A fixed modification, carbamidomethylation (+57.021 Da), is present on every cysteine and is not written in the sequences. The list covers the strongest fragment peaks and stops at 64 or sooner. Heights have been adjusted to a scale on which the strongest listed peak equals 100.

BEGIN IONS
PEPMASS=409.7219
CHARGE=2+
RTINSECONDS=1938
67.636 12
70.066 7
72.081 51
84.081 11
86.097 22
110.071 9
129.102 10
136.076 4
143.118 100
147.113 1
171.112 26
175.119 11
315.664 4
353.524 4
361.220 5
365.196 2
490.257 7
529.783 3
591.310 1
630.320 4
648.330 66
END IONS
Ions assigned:
175.119	y1
361.220	y3
490.257	y4
591.310	y5
648.330	y6
171.112	b2
630.320	y6-H2O
315.664	y6-H2O 2+
365.196	y7-H2O 2+
143.118	a2
72.081	immonium V
Best match: AVGTEVSR
Certainty: 99%
Runners-up: nothing close
Elemental formula: C33H59N11O13; Theoretical neutral mass: 817.4294 Da; Precursor mass error: -0.2 ppm; Explained intensity: 77%; Backbone bonds with an ion: 5 of 7; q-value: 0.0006; Protein: Signal recognition particle protein (ffh, Q88MV7); Position in protein: 59-66; Organism: Pseudomonas putida; Residues the ladder does not order: A1-V2, V6-S7

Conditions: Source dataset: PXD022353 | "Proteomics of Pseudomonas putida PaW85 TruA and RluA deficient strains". The material is from Pseudomonas putida KT2440. Conditions of this sample: strain: PaW85 (KT2440 isogenic); material: whole cells; genotype: rluA deletion; medium: M9 glucose + casamino acids; time: mid-log phase. Enzyme: trypsin. Run on LTQ Orbitrap XL.